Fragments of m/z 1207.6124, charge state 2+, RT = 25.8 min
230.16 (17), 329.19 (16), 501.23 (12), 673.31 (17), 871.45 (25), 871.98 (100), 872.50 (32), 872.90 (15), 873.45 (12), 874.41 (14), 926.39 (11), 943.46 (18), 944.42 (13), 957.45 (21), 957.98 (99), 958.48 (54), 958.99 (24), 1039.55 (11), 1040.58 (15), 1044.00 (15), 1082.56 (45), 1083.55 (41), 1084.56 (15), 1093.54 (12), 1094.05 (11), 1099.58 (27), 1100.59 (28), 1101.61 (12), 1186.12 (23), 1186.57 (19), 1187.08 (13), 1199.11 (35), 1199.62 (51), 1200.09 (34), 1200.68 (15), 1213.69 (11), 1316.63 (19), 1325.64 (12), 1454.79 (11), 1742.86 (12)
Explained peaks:
1099.58 y9
871.45 y15++
957.98 y17++
1044.00 y19++
1093.54 y20++
230.16 b2
329.19 b3
501.23 b5
673.31 b7
1082.56 y9-NH3
926.39 b10-H2O
873.45 b9 or y7
Assignment: TKVGDGDLSAEEIPENEVSLRR, 90%
Mods: none | Molecular formula: C100H168N30O39 | Monoisotopic mass: 2413.2085 Da | Error: +0.7 ppm | Share of listed intensity explained: 31% | Bonds covered: 5 of 21 | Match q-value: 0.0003 | Source protein: Ribosomal RNA processing protein 1 homolog B (RRP1B, Q14684) | Protein's organism: Homo sapiens | Measured neutral mass: 2413.210 Da

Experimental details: The specimen is from Homo sapiens. Streptavidin-agarose affinity purification of biotinylated proteins from one 15 cm dish; on-bead tryptic digestion; LC-MS/MS on LTQ Orbitrap with 45 or 60 min gradients; MaxQuant analysis. Sample details: strain: HEK293A; material: cells; genotype: co-transfected NTD-RRP1B and CTD-PP1g split TurboID; treatment: biotin labeling; time: 4 h biotin labeling; extract: streptavidin affinity purification, on-bead digestion. Proteolysis: trypsin. Instrument: LTQ Orbitrap, HCD. Fragment tolerance: 0.5 m/z.